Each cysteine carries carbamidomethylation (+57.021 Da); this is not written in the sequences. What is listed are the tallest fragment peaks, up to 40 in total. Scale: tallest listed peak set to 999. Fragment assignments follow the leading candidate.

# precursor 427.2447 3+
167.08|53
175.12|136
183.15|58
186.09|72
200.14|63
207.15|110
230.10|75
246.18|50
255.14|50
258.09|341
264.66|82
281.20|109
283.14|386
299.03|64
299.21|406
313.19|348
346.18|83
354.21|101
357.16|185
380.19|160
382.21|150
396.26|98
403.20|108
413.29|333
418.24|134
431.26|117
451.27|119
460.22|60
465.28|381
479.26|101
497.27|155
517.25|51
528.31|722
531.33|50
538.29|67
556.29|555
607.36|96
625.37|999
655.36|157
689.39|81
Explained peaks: 186.09 int(GQ), 200.14 b2+, 230.10 int(PC-CO), 246.18 y2+, 258.09 int(PC), 264.66 y5++, 281.20 b3-H2O+, 283.14 int(PGQ), 299.21 b3+, 313.19 y6++, 357.16 int(VPC), 380.19 int(PPGQ), 382.21 int(PGQV), 396.26 b4+, 431.26 y4+, 479.26 int(PPGQV), 528.31 y5+, 556.29 b5+, 625.37 y6+, 655.36 b6+
Interpretation: KAVPCVPPGQVK - near certain
Mods: only the fixed ones | Elemental formula: C57H98N16O15S | Theoretical neutral mass: 1278.7118 Da | Bonds covered: 8 of 11 | From protein: Excinuclease ABC subunit A (SPO2213a, V5V0K4) | Location: 60-71 | Neutral mass: 1278.712 Da

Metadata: Species in the dataset: Alteromonas macleodii and Ruegeria pomeroyi DSS-3. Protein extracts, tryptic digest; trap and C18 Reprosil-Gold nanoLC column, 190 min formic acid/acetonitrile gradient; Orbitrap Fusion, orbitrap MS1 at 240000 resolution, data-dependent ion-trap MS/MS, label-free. Sample details: strain: DSS-3; material: cells; medium: acetate. The proteins had been digested by trypsin. Run on Orbitrap Fusion.